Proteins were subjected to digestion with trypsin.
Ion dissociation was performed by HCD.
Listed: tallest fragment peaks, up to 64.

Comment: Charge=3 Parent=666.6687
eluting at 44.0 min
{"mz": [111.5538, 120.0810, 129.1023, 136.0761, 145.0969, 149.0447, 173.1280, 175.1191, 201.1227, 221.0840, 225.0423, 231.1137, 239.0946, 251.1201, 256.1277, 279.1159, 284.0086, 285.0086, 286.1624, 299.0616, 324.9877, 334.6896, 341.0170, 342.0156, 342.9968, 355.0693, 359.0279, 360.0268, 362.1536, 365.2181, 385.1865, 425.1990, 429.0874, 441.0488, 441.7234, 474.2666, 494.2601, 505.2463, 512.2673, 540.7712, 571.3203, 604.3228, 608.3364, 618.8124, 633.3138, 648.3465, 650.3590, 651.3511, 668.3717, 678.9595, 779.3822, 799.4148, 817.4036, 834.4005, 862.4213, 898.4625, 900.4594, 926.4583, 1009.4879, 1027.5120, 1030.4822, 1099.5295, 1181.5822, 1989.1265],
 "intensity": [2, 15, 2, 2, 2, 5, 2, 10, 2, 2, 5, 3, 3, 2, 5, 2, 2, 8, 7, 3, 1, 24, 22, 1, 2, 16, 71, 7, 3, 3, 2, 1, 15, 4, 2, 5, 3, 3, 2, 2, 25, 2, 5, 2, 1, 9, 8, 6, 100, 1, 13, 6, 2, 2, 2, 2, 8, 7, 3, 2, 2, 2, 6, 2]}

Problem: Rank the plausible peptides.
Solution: YRQTVMFTATMPPAVER (near certain)

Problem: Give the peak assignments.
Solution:
- y1, 175.1191
- y4, 474.2666
- y5, 571.3203
- y5++, 286.1624
- y6, 668.3717
- y6++, 334.6896
- y7, 799.4148
- y8, 900.4594
- b5, 648.3465
- b6, 779.3822
- b7, 926.4583
- b8, 1027.5120
- y6-H2O, 650.3590
- y6-NH3, 651.3511
- b8-H2O, 1009.4879
- b8-H2O++, 505.2463
- b9-H2O++, 540.7712
- b10-H2O, 1181.5822
- a7, 898.4625
- internal TV-CO, 173.1280
- internal TV, 201.1227
- internal VM, 231.1137
- internal MF-CO, 251.1201
- internal MF, 279.1159
- internal PPAV, 365.2181
- internal PPAVE, 494.2601
- immonium F, 120.0810
- immonium Y, 136.0761

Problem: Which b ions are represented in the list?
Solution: b5, b6, b7 and b8.

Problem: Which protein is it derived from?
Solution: Probable ATP-dependent RNA helicase DDX23 (DDX23, Q9BUQ8), residues 599 to 615.